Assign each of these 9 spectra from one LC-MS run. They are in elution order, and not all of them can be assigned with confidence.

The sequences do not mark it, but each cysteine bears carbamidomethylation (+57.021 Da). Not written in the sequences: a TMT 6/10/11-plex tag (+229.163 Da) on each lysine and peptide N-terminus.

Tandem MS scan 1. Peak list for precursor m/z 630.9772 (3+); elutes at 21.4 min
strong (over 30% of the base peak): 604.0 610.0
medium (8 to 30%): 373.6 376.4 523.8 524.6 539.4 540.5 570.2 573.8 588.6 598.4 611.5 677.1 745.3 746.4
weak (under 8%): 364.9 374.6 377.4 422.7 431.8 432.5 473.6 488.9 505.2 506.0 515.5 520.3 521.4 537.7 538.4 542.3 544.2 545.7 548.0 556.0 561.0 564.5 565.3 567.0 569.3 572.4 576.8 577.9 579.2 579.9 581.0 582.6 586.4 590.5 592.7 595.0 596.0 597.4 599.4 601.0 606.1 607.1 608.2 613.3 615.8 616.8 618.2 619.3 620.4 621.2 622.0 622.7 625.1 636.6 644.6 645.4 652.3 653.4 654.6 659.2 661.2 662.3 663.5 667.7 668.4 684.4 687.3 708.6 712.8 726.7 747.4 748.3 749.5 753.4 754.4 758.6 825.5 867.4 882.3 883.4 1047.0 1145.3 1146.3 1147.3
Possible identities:
1. M[+31.9898]MHSNM[+15.9949]ETLYK - likely
2. MM[+31.9898]HSNM[+15.9949]ETLYK - long shot
From protein: Protein diaphanous homolog 1 (DIAPH1, O60610)
Annotated peaks for the first candidate: 376.4 = y1+, 377.4 = y1+ M+1, 431.8 = b5++, 505.2 = b6++, 539.4 = y2+, 540.5 = y2+ M+1, 570.2 = b7++, 615.8 = y8++, 652.3 = y3+, 653.4 = y3+ M+1, 661.2 = b3+, 677.1 = b9++, 753.4 = y4+, 754.4 = y4+ M+1

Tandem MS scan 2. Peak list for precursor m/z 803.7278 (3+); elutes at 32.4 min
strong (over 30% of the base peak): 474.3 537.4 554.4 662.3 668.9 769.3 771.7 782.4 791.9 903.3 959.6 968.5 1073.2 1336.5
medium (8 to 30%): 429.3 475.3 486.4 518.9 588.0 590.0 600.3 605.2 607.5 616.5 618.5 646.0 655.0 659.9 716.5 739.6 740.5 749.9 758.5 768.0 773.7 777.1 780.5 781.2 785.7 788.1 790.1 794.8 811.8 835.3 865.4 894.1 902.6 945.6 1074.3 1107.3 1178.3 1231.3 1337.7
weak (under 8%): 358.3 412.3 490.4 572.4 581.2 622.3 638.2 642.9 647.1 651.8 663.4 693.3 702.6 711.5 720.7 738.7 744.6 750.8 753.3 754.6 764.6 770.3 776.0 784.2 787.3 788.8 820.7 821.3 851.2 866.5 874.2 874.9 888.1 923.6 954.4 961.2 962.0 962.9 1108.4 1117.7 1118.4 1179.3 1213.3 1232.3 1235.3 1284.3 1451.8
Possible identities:
1. GAAGP[+15.9949]P[+15.9949]GPP[+15.9949]GAAGTP[+15.9949]GLQGMP[+15.9949]GER - toss-up
2. GAAGPP[+15.9949]GP[+15.9949]P[+15.9949]GAAGTP[+15.9949]GLQGMP[+15.9949]GER - long shot
Annotated peaks for the first candidate: 358.3 = b2+, 429.3 = b3+, 474.3 = y4+, 475.3 = y4+ M+1, 537.4 = y10++, 554.4 = b11++, 588.0 = y11++ or y5-NH3+, 590.0 = b12++, 605.2 = y5+, 616.5 = y12++, 618.5 = b13++, 651.8 = y13++, 659.9 = b14-H2O++, 662.3 = y6+, 663.4 = y6+ M+1, 668.9 = b14++, 769.3 = b7+, 770.3 = b7+ M+1, 790.1 = y7+, 811.8 = y17-H2O++, 865.4 = b18-H2O++, 894.1 = b19-H2O++, 903.3 = y8+, 959.6 = b20-H2O++, 968.5 = b20++, 1073.2 = y10+, 1074.3 = y10+ M+1, 1107.3 = b11+, 1108.4 = b11+ M+1, 1178.3 = b12+, 1179.3 = b12+ M+1, 1231.3 = y12+, 1232.3 = y12+ M+1, 1235.3 = b13+, 1336.5 = b14+, 1337.7 = b14+ M+1

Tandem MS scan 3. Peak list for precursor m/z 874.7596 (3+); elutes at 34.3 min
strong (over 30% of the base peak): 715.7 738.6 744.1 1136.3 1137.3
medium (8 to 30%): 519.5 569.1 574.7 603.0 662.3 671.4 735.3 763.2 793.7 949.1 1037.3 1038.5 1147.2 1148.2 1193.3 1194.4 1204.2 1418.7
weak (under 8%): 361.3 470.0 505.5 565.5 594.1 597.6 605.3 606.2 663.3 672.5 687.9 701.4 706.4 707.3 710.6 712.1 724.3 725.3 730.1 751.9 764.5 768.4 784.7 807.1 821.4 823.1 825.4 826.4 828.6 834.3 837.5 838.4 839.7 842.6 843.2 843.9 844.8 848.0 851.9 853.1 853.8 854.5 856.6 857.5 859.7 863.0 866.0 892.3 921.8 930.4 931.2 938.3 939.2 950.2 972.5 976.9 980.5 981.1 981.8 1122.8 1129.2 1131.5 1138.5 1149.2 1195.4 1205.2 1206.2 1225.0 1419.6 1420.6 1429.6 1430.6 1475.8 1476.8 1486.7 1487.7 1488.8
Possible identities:
1. TGP[+15.9949]P[+15.9949]GPP[+15.9949]GVVGPQGPTGETGPM[+15.9949]GER - toss-up
2. TGP[+15.9949]P[+15.9949]GPP[+15.9949]GVVGPQGPTGETGP[+15.9949]MGER - long shot
Annotated peaks for the first candidate: 603.0 = y12++, 662.3 = y6+, 663.3 = y6+ M+1, 671.4 = b5+, 672.5 = b5+ M+1, 715.7 = y14++, 735.3 = y15-NH3++ or y15-H2O++, 738.6 = b14++, 744.1 = y15++, 763.2 = y7+, 793.7 = y16++, 892.3 = y8+, 938.3 = b8+, 939.2 = b8+ M+1, 949.1 = y9+, 950.2 = y9+ M+1, 1037.3 = b9+, 1038.5 = b9+ M+1, 1129.2 = y11-H2O+, 1136.3 = b10+, 1137.3 = b10+ M+1, 1147.2 = y11+, 1148.2 = y11+ M+1, 1193.3 = b11+, 1194.4 = b11+ M+1, 1204.2 = y12+, 1205.2 = y12+ M+1, 1418.7 = b13+, 1419.6 = b13+ M+1

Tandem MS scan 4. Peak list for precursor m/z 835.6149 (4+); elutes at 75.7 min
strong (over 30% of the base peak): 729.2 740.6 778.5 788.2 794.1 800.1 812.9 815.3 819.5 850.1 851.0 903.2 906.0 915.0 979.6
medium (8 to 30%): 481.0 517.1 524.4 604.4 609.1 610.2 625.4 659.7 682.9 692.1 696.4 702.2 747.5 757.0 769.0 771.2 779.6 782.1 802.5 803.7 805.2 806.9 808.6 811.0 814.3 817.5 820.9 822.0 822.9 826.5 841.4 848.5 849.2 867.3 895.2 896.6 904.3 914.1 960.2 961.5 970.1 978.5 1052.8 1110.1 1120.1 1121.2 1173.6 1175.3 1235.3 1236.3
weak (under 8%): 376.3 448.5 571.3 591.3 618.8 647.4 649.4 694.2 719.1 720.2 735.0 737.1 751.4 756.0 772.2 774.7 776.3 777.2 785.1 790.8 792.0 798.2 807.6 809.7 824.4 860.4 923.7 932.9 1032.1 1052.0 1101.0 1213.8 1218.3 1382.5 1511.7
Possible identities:
1. FFTDYGCDM[+15.9949]EQGSVCTYHPGAVHCVR picked at isotope +1 - very likely
2. FFTDYGCDM[+15.9949]EQ[+0.9840]GSVCTYHPGAVHCVR - long shot
PTMs: oxidation on M9; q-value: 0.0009; From protein: Sushi domain-containing protein 2 (SUSD2, Q9UGT4)
Annotated peaks for the first candidate: 778.5 = y13++, 798.2 = y7+, 812.9 = y21+++ or y14-H2O++, 850.1 = y15++, 895.2 = y8+, 903.2 = b5+, 904.3 = b5+ M+1, 960.2 = b6+, 1032.1 = y9+, 1052.8 = y18++, 1110.1 = y19++, 1120.1 = b7+, 1121.2 = b7+ M+1, 1235.3 = b8+, 1236.3 = b8+ M+1, 1382.5 = b9+

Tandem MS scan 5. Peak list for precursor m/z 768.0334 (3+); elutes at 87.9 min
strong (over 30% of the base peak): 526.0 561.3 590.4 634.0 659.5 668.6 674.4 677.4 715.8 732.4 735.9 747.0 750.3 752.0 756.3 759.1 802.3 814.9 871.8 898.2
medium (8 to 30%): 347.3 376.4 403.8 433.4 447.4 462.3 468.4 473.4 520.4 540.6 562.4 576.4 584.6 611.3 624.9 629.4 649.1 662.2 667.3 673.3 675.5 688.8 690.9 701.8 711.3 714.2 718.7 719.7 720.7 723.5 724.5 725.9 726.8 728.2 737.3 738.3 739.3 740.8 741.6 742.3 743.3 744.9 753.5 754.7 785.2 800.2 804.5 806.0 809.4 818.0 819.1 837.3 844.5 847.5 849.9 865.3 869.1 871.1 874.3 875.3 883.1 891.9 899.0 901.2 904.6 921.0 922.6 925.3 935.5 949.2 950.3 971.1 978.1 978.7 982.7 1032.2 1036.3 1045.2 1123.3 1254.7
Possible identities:
1. YFHEEDESSFQLVDTAR - near certain
PTMs: only the fixed ones; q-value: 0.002; From protein: Eukaryotic translation initiation factor 3 subunit D (EIF3D, O15371)
Annotated peaks: 347.3 = y3+, 403.8 = b4++, 462.3 = y4+, 468.4 = b5++, 526.0 = b6++, 561.3 = y5+, 590.4 = b7++, 634.0 = b8++, 674.4 = y6+, 675.5 = y6+ M+1, 677.4 = b3+ or b9++, 802.3 = y7+, 814.9 = b11++, 871.8 = b12++, 921.0 = b13++, 935.5 = b5+, 978.7 = b14++

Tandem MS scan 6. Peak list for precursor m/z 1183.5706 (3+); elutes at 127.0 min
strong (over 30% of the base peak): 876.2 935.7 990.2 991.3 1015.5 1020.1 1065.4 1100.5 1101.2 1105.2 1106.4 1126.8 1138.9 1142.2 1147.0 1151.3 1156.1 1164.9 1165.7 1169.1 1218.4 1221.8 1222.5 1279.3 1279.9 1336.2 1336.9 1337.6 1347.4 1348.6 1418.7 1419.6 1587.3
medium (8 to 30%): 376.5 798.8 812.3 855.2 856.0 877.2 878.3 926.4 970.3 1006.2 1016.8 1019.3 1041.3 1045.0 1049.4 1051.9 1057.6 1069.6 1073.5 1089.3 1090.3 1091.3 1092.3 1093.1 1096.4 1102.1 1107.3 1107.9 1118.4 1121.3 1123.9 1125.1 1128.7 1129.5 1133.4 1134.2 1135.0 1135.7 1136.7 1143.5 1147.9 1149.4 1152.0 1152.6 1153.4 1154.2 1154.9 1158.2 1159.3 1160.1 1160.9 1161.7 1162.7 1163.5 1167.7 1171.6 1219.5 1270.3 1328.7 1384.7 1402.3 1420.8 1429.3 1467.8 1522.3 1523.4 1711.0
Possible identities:
1. ASHLGNELEGTEELCCVAELDNPM[+15.9949]QQK picked at isotope +2 - likely
2. ASHLGNELEGTEELCCVAELDN[+0.9840]PM[+15.9949]QQK picked at isotope +1 - long shot
3. ASHLGNELEGTEELCCVAELDNP[+15.9949]MQQK picked at isotope +2 - long shot
From protein: Phospholipid transfer protein C2CD2L (C2CD2L, O14523)
Annotated peaks for the first candidate: 798.8 = b13++, 855.2 = b14++, 876.2 = y5+, 877.2 = y5+ M+1, 926.4 = b15-H2O++, 935.7 = b15++, 990.2 = y6+, 1015.5 = b16++, 1065.4 = b17++, 1100.5 = b18++, 1105.2 = y7+, 1106.4 = y7+ M+1, 1164.9 = b19++, 1218.4 = y8+, 1219.5 = y8+ M+1, 1221.8 = b20++, 1279.3 = b21++, 1336.2 = b22++, 1347.4 = y9+, 1348.6 = y9+ M+1, 1384.7 = b23++, 1418.7 = y10+, 1522.3 = b25++

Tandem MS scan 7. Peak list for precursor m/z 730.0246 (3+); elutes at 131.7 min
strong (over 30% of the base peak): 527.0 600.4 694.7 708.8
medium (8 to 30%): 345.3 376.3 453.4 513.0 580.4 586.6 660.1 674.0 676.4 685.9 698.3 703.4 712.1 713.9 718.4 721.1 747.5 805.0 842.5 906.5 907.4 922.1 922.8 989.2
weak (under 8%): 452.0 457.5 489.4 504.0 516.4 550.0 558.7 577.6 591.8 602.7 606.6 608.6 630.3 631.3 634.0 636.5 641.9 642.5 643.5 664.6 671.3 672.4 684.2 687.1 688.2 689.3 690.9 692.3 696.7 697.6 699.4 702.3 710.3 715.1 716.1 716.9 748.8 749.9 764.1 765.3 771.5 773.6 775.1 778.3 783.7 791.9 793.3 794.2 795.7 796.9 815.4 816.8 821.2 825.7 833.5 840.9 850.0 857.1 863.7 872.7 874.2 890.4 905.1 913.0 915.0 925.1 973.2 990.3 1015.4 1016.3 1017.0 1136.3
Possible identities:
1. DPPHN[+0.9840]NFFFFDGM[+15.9949]K - toss-up
2. DPPHNN[+0.9840]FFFFDGM[+15.9949]K - toss-up
From protein: SUMO-activating enzyme subunit 1 (SAE1, Q9UBE0)
Annotated peaks for the first candidate: 345.3 = b1+, 376.3 = y1+, 453.4 = b6++, 527.0 = b7++, 580.4 = y3+, 600.4 = b8++, 674.0 = b9++, 676.4 = b4+, 747.5 = b10++, 805.0 = b11++, 842.5 = y5+, 922.8 = y13++

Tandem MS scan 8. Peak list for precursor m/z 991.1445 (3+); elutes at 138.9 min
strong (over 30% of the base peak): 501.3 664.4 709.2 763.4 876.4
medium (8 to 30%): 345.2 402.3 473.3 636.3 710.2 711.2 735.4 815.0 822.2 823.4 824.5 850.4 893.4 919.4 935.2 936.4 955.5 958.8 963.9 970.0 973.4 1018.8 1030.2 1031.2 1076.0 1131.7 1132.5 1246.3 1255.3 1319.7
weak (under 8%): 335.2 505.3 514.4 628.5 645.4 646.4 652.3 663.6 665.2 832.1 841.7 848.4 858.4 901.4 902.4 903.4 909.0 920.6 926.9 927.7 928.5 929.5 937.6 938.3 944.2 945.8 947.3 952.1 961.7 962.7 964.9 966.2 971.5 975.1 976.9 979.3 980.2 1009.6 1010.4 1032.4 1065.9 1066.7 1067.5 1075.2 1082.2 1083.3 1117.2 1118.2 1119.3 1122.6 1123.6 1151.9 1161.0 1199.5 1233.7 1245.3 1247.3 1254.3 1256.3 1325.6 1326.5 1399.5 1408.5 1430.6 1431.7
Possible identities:
1. QGVNCLESQGQNTAGDFLLGM[+15.9949]GICR picked at isotope +1 - very likely
PTMs: oxidation on M21; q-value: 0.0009; From protein: Polypeptide N-acetylgalactosaminyltransferase 16 (GALNT16, Q8N428)
Annotated peaks: 709.2 = y6+, 710.2 = y6+ M+1, 822.2 = y7+, 823.4 = b13++, 901.4 = b6+, 935.2 = y8+, 1018.8 = b17++, 1030.2 = b7+, 1031.2 = b7+ M+1, 1131.7 = b19++, 1245.3 = b9+, 1254.3 = y11+, 1325.6 = y12+, 1430.6 = b11+

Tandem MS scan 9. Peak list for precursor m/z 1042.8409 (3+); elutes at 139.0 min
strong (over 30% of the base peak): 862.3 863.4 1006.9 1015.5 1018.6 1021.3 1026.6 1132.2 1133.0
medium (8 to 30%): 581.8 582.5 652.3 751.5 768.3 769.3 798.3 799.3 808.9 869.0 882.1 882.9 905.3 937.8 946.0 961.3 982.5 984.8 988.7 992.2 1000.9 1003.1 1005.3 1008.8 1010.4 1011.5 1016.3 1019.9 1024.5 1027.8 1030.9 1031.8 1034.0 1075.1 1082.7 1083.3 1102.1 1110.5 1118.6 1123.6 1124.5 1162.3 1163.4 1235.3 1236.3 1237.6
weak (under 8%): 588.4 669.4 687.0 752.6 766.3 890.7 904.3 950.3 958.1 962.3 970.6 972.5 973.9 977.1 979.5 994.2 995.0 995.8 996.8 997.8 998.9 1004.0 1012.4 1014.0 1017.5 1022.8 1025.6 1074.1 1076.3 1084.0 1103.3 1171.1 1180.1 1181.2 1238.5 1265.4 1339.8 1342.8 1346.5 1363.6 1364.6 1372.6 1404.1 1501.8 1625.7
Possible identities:
1. YYLVHQEPLENFQCNVPLGM[+15.9949]ESGR picked at isotope +1 - very likely
PTMs: oxidation on M20; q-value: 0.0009; From protein: Neuropilin-2 (NRP2, O60462)
Annotated peaks: 581.8 = b7++, 652.3 = y6+, 669.4 = b3+, 751.5 = b10++, 768.3 = b4+, 769.3 = b4+ M+1, 862.3 = y8+, 863.4 = y8+ M+1, 882.1 = b12++, 905.3 = b5+, 946.0 = b13++, 961.3 = y9+, 962.3 = y9+ M+1, 982.5 = y17++, 1015.5 = b6-H2O+, 1083.3 = b15++, 1123.6 = b16-H2O++, 1133.0 = b16++, 1162.3 = b7+, 1163.4 = b7+ M+1, 1181.2 = b17++, 1235.3 = y11+, 1236.3 = y11+ M+1, 1237.6 = b18++, 1339.8 = b20++, 1363.6 = y12+, 1364.6 = y12+ M+1, 1372.6 = b9+, 1404.1 = b21++, 1501.8 = b10+

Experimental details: Taxon: Homo sapiens. Recorded for this sample: run type: fraction series; material: hiPSC-derived pancreatic endocrine cells and adult pancreatic islets (mixed in TMT pool); extract: basic pH reversed-phase peptide fraction. Digestion enzyme: trypsin. Instrument: Orbitrap Fusion; fragmentation: CID. Fragments were measured at unit resolution, so match them within 0.5 m/z.